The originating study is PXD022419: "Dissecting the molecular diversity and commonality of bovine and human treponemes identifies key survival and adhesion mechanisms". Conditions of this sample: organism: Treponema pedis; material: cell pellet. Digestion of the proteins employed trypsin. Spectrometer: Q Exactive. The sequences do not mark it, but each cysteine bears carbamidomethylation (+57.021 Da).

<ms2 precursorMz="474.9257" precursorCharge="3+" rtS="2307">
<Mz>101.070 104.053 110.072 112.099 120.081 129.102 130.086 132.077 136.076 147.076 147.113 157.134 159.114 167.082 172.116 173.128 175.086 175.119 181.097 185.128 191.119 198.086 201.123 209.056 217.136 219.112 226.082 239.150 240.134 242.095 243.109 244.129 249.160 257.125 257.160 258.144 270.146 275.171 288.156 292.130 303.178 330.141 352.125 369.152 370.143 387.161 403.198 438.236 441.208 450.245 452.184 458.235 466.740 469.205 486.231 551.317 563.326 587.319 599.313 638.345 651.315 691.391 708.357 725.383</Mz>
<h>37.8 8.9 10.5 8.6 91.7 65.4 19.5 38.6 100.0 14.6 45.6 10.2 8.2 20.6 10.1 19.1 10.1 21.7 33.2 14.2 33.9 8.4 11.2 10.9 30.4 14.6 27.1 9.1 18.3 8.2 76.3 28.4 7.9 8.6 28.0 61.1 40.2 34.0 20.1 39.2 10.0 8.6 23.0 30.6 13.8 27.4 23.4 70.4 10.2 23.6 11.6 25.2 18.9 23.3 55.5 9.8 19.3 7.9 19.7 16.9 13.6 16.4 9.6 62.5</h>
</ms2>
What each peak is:
* 101.07 = imm. Q
* 129.10 = y1-H2O
* 130.09 = y1-NH3
* 136.08 = imm. Y
* 147.11 = y1
* 173.13 = int(SI-CO)
* 201.12 = int(SI)
* 226.08 = b2-NH3
* 243.11 = b2
* 244.13 = int(SGV)
* 257.16 = y2-H2O
* 258.14 = y2-NH3
* 270.15 = int(SSI-H2O)
* 275.17 = y2
* 288.16 = int(SSI)
* 292.13 = int(YQ)
* 330.14 = b3
* 369.15 = b4-H2O
* 387.16 = b4
* 438.24 = y3
* 458.24 = a5
* 469.21 = b5-NH3
* 486.23 = b5
* 551.32 = y4
* 599.31 = b6
* 638.35 = y5
* 708.36 = y6-NH3
* 725.38 = y6
Best match: NQSGVIVSSIYQK
Posterior probability: 99%
Lower-ranked matches: none
Elemental formula: C62H103N17O21
Calculated mass: 1421.7514 Da
Error: +2.7 ppm
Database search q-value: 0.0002
Source protein: Trypsin domain/PDZ (TPE_2201, S5ZWC2)
Probable co-eluting peptide: QMQLFGAR, 2+, precursor 475.75. Ions: y1 175.12, y3 303.18, y4 450.25, y5 563.33, y6 691.39